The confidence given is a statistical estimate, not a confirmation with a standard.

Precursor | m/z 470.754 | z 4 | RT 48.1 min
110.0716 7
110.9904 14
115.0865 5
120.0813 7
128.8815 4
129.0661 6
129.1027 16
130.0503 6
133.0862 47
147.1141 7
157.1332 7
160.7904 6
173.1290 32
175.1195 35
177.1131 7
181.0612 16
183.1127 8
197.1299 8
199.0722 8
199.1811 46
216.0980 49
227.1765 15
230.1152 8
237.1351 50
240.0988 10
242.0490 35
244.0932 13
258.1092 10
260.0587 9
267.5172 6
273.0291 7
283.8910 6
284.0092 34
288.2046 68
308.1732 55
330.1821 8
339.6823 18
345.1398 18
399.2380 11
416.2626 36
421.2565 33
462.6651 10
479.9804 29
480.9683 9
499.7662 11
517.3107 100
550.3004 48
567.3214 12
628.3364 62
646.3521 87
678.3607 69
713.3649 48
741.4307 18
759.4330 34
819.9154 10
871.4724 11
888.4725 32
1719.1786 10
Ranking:
1. VHALEQVSQELETQLR (0.99)
Molecular formula: C80H134N24O28
Cleavages seen: 12 of 15
From protein: Phakinin (BFSP2, Q13515)
Order not shown by the fragments: V1-H2, V7-Q9
Ion assignments: 175.1195 = y1, 288.2046 = y2, 416.2626 = y3, 517.3107 = y4, 646.3521 = y5, 759.4330 = y6, 888.4725 = y7, 237.1351 = b2, 308.1732 = b3, 421.2565 = b4, 550.3004 = b5, 678.3607 = b6, 339.6823 = b6^2, 399.2380 = y3-NH3, 628.3364 = y5-H2O, 741.4307 = y6-H2O, 499.7662 = y8-H2O^2, 216.0980 = int(SQ), 230.1152 = int(TQ), 240.0988 = int(EQ-H2O), 258.1092 = int(EQ), 345.1398 = int(SQE), 110.0716 = immonium H

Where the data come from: The sample is from Homo sapiens. Proteins were digested with trypsin. Fragmentation was done with HCD.